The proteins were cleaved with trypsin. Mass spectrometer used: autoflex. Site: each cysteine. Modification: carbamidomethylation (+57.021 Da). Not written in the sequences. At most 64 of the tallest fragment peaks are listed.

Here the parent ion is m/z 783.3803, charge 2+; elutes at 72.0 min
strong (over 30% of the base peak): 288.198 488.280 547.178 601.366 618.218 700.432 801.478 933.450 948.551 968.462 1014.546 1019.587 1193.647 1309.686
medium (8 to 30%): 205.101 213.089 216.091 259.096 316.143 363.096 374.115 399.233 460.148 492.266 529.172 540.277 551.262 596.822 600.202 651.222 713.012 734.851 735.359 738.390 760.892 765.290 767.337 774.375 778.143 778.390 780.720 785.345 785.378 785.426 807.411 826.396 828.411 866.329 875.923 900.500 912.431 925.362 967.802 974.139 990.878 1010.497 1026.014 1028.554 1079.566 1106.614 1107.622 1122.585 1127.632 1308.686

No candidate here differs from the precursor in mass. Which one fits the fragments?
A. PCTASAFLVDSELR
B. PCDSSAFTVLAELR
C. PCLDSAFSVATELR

(B)
Matches among the b and y ions: 3 for A, 16 for B and 3 for C.

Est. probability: 0.99
Assignments:
- y2, 288.198
- CDS internal, 363.096
- y3-H2O, 399.233
- b4, 460.148
- y4, 488.280
- b5-H2O, 529.172
- b5, 547.178
- b6-H2O, 600.202
- y5, 601.366
- b6, 618.218
- y6, 700.432
- y13^2, 734.851
- b7, 765.290
- precursor-H2O^2, 774.375
- y7, 801.478
- b8, 866.329
- y8, 948.551
- y9, 1019.587
- y10, 1106.614
- y10 isotope, 1107.622
- y11, 1193.647
- y12, 1308.686